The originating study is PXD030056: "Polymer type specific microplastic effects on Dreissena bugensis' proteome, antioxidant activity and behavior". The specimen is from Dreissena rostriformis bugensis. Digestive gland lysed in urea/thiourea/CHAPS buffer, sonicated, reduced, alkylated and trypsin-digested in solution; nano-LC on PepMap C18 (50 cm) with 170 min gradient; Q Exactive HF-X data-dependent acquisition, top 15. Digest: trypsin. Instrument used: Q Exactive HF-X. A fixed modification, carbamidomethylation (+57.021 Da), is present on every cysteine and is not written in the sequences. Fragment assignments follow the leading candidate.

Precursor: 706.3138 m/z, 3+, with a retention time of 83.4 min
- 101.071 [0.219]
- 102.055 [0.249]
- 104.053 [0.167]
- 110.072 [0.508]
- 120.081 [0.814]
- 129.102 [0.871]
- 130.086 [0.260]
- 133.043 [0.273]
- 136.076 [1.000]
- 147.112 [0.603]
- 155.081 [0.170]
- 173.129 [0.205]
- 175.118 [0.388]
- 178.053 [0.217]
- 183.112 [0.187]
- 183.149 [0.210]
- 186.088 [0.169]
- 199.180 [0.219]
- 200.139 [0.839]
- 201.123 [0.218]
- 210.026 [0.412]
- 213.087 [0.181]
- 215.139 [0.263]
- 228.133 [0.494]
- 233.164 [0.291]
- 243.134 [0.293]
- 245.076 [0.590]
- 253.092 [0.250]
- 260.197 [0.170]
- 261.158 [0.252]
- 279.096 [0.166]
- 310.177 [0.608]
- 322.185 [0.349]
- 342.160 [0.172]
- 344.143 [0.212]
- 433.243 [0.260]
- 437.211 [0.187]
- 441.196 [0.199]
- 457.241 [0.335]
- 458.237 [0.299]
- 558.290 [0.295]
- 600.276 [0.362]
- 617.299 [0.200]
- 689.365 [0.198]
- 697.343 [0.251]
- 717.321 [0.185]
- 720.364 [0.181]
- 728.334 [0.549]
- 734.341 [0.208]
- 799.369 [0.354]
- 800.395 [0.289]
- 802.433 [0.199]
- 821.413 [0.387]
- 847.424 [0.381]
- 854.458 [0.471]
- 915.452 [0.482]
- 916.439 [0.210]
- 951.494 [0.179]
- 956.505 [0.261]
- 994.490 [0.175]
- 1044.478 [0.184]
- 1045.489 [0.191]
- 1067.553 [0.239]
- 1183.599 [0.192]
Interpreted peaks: 147.112 [y1], 310.177 [y2], 457.241 [y3], 558.290 [y4], 915.452 [y7], 1044.478 [y8], 322.185 [b3], 437.211 [b4], 600.276 [b5], 728.334 [b6], 799.369 [b7], 129.102 [y1-H2O], 130.086 [y1-NH3], 101.071 [imm(Q)], 102.055 [imm(E)], 110.072 [imm(H)], 120.081 [imm(F)], 133.043 [imm(C(cam))], 136.076 [imm(Y)], 1045.489 [y8 M+1]
Likeliest peptide: ALHDYQANCEDELTFYK
Probability correct: 0.99
Precursor mass error: -0.6 ppm | Bond coverage: 11 of 16 | Protein match: phosphoinositide phospholipase C (DPMN_174369, A0A9D4E664) | Protein positions: 273-289